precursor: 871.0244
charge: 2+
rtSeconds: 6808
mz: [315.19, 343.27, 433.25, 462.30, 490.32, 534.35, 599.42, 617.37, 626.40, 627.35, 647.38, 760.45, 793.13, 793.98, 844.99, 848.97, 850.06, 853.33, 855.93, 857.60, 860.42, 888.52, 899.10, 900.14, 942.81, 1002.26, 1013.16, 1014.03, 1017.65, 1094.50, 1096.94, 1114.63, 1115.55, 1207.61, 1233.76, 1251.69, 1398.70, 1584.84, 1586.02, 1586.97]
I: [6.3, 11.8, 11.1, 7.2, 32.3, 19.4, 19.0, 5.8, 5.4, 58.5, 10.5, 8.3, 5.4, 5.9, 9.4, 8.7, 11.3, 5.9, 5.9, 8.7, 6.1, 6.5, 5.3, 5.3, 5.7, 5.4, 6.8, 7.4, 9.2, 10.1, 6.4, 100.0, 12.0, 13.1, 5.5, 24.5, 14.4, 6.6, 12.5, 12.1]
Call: [+229.1629]-LFHPEQLITGK[+229.1629] (prob. 0.70) or [+229.1629]-IFHPEQLITGK[+229.1629] (prob. 0.25)
Fragment ions, taking the likeliest candidate: [(1114.63, "y8"), (627.35, "b3"), (490.32, "b2"), (1251.69, "y9"), (534.35, "y3"), (599.42, "a3"), (1398.70, "y10"), (1207.61, "b8"), (1115.55, "y8+i"), (343.27, "b1"), (433.25, "y2"), (647.38, "y4"), (1094.50, "b7"), (1017.65, "y7"), (760.45, "y5"), (462.30, "a2"), (888.52, "y6"), (315.19, "a1"), (853.33, "b5"), (617.37, "y9-H2O^2"), (1233.76, "y9-H2O"), (626.40, "y9^2")]

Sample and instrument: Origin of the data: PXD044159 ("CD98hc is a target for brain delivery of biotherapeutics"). Sampled organism(s): Homo sapiens. Cleaved with trypsin. These are CID spectra acquired on Orbitrap Fusion. Fragment tolerance: 0.5 m/z.